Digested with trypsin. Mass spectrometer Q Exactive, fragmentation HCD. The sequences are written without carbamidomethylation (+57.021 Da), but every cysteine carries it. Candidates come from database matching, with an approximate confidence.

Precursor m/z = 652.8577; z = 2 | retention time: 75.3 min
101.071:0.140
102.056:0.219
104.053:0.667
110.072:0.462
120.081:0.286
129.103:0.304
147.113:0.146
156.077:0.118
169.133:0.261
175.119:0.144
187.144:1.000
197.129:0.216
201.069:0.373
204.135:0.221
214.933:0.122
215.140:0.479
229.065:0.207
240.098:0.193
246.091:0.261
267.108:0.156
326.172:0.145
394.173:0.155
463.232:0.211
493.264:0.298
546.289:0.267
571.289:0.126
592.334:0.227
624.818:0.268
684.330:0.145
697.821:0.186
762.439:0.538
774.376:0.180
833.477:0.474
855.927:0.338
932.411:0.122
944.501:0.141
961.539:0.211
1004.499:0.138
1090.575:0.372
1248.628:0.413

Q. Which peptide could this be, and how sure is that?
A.
- TLEQAGLVSSATK, probability 99%

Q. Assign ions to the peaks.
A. [(147.113, "y1"), (493.264, "y5"), (592.334, "y6"), (762.439, "y8"), (833.477, "y9"), (961.539, "y10"), (1090.575, "y11"), (215.140, "b2"), (129.103, "y1-18"), (944.501, "y10-17"), (197.129, "b2-18"), (326.172, "b3-18"), (187.144, "a2"), (101.071, "immonium Q"), (102.056, "immonium E")]